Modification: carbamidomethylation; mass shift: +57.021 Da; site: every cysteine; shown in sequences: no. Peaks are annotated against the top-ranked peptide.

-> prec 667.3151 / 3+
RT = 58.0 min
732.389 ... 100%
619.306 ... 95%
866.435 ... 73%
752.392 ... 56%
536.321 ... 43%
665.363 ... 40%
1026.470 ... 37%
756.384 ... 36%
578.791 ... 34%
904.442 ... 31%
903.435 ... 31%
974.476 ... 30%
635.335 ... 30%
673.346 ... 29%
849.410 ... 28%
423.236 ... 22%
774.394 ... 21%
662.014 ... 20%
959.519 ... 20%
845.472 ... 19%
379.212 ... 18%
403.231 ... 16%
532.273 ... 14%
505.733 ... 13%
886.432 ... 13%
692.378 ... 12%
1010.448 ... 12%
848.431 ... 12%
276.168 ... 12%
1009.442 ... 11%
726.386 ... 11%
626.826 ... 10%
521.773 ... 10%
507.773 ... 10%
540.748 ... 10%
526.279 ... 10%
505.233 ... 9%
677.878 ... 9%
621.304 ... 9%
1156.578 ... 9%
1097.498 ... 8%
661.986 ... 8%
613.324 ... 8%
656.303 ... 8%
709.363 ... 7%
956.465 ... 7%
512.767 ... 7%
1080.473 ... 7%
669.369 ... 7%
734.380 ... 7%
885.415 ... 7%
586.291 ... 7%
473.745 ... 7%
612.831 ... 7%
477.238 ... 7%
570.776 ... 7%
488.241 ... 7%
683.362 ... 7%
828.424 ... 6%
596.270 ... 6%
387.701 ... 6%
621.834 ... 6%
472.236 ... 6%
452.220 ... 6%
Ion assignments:
866.435 → y7
752.392 → y6
536.321 → y4
665.363 → y5
1026.470 → y8
756.384 → b7-H2O
904.442 → b8 iso1
903.435 → b8
974.476 → b9
673.346 → b6
849.410 → y7-NH3
423.236 → y3
774.394 → b7
379.212 → b4
1010.448 → y8-NH3 iso1
848.431 → y7-H2O
276.168 → y2
1009.442 → y8-NH3
540.748 → y9-NH3^2+
526.279 → b5
1097.498 → y9
956.465 → b9-H2O
1080.473 → y9-NH3
734.380 → y6-H2O
477.238 → int SELF
387.701 → b7^2+
452.220 → b8^2+
Proposed peptide: AAHVFFTEACNSELFTR - 0.99
PTMs: only the fixed ones
Elemental formula: C89H130N24O27S
Calculated mass: 1998.9258 Da
Error: -1.2 ppm
Bond coverage: 12 of 16
Protein: Uncharacterized protein (XAT740_LOCUS3321, A0A813T2R2)

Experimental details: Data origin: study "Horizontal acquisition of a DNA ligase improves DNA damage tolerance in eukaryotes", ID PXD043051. The analysed material came from Adineta vaga. Sample details: material: whole animal soluble protein extract. Digestion enzyme: trypsin. Tandem mass spectra were obtained on timsTOF Pro.